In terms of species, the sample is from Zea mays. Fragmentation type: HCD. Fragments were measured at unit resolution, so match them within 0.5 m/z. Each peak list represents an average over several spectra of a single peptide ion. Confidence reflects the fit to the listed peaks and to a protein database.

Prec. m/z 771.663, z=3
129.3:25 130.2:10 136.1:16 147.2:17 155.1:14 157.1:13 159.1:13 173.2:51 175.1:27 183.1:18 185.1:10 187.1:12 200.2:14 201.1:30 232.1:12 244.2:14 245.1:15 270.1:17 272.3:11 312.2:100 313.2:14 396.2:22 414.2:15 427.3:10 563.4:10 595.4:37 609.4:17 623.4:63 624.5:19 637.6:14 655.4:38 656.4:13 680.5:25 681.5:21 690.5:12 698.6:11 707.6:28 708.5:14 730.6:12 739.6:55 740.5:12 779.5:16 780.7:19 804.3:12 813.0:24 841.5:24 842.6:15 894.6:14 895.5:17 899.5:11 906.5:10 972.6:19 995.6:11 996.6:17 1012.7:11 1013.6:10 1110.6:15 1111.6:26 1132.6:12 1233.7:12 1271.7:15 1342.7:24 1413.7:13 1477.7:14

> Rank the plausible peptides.
1) EASSGAGEFPM[Oxidation]TC[Carbamidomethyl]MAFPVDHR, confident

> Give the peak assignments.
y2 at 312.2; y5 at 623.4; y12²⁺ at 739.6; a2 at 173.2; b2 at 201.1; y1 at 175.1; y13²⁺ at 813.0; y7 at 841.5; y8 at 972.6; y5+i at 624.5; b2-H2O at 183.1; b3-H2O at 270.1; b5-H2O at 414.2; y7+i at 842.6; b17²⁺ at 894.6; y12 at 1477.7; y9 at 1132.6; y10 at 1233.7; y3 at 427.3

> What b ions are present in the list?
b2 and b17.

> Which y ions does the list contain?
y1, y2, y3, y5, y7, y8, y9, y10, y12 and y13.

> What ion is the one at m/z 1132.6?
m/z 1132.6 is assigned as y9, that is, the last 9 residues (CMAFPVDHR), charge 1+.